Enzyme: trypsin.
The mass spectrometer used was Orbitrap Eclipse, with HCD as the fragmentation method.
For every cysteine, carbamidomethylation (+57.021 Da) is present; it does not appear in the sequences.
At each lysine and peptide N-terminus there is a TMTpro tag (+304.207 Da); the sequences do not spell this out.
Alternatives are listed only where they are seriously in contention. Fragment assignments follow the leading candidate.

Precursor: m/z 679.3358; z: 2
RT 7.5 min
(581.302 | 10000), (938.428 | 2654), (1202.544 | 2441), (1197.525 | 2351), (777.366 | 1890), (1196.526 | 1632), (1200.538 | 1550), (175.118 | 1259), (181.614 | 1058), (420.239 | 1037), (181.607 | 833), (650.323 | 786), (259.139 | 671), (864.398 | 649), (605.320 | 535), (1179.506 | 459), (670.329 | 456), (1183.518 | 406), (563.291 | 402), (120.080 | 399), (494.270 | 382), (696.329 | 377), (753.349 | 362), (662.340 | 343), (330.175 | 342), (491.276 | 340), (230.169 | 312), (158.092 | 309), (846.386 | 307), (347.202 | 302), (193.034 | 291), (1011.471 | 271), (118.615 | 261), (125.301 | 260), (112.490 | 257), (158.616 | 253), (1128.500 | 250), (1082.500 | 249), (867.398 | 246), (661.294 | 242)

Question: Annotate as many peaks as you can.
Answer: 120.08 is immonium F; 158.09 is y1-NH3; 175.12 is y1; 259.14 is y2-NH3; 330.18 is y3-NH3; 347.20 is y3; 420.24 is b1; 491.28 is b2; 494.27 is y4; 563.29 is y5-H2O; 581.30 is y5; 605.32 is b3; 662.34 is b4; 670.33 is precursor-H2O++; 696.33 is y6; 753.35 is y7; 777.37 is b5; 846.39 is b6-H2O; 864.40 is b6; 867.40 is y8; 938.43 is y9; 1011.47 is b7; 1082.50 is b8

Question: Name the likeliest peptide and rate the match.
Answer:
1. DANGN[Deamidated]SFATR | 0.99

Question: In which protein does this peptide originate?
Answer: Small ribosomal subunit protein eS4, X isoform (RPS4X, P62701), residues 212 to 221; number of other genes with the same peptide: 2.